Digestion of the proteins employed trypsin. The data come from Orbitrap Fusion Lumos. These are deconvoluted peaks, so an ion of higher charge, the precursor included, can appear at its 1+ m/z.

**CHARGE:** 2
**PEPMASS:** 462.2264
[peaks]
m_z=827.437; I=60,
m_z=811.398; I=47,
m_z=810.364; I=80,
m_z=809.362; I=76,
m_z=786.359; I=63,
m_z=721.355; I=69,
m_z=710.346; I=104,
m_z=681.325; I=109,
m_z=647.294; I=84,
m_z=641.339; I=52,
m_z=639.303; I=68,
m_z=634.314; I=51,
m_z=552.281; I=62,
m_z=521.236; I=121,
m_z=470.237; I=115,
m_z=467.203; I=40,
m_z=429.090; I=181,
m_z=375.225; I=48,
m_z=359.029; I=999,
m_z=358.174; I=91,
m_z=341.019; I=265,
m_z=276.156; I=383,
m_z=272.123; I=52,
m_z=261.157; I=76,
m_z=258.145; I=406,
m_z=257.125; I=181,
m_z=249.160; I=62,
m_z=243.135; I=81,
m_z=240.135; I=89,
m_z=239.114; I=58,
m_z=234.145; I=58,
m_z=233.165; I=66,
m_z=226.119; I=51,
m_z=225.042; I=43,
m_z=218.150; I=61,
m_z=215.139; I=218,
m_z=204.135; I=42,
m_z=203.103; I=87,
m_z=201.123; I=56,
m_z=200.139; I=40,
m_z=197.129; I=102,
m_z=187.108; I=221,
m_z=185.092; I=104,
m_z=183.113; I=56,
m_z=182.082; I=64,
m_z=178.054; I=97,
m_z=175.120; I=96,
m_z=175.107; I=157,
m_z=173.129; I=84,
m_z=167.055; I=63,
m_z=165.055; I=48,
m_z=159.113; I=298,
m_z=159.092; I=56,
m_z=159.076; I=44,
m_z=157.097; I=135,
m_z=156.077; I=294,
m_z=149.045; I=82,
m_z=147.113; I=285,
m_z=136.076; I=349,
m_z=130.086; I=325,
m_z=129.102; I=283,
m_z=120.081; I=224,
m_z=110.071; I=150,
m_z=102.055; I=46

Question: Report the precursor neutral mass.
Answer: 922.438 Da, which is the difference m/z − 1.00728 multiplied by 2.

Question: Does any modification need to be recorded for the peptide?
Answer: Modifications to report: none.

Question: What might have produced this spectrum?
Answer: LEEGSFNK
Certainty: 0.85
Could also be: LEEGNSFK (prob. 0.10)
More than one peptide fits the precursor and some of the fragments.

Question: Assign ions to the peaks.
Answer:
  147.113 y1
  261.157 y2
  552.281 y5
  681.325 y6
  810.364 y7
  243.135 b2
  129.102 y1-H2O
  130.086 y1-NH3
  215.139 a2
  102.055 imm(E)
  120.081 imm(F)